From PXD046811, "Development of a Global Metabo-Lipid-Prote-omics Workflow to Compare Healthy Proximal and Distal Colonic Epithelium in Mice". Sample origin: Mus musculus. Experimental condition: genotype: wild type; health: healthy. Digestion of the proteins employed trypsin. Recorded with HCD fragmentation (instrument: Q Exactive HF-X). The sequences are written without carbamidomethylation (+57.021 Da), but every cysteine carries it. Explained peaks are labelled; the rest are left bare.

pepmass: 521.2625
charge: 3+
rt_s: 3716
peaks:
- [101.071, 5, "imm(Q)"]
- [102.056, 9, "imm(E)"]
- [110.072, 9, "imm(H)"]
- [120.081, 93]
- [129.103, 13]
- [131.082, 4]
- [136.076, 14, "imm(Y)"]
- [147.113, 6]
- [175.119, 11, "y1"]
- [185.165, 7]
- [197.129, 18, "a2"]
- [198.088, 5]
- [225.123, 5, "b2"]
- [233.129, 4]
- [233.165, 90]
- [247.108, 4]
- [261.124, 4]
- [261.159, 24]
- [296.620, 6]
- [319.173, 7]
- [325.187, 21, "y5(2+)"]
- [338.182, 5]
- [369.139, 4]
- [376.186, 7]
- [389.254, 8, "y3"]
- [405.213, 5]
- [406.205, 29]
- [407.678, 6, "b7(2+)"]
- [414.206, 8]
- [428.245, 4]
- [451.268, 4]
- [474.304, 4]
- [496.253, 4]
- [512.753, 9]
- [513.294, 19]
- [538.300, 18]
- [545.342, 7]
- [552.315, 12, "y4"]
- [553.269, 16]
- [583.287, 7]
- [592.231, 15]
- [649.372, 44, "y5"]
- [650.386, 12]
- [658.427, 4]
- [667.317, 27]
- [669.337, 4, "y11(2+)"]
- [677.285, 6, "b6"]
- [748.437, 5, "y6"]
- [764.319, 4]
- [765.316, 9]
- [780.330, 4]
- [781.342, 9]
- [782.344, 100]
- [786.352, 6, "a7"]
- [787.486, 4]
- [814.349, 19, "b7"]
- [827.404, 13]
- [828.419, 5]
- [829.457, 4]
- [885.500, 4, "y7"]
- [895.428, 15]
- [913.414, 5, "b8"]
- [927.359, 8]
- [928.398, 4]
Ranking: {"[Gln->pyro-Glu]-QLEEGHHVPYITR": "99%"}
Formula: C70H104N20O21
Mass error: -1.8 ppm
Bonds covered: 7 of 12
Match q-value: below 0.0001
Neutral mass: 1560.766 Da
Stretches of unproven order: Q1-L2, E3-H6, I11-T12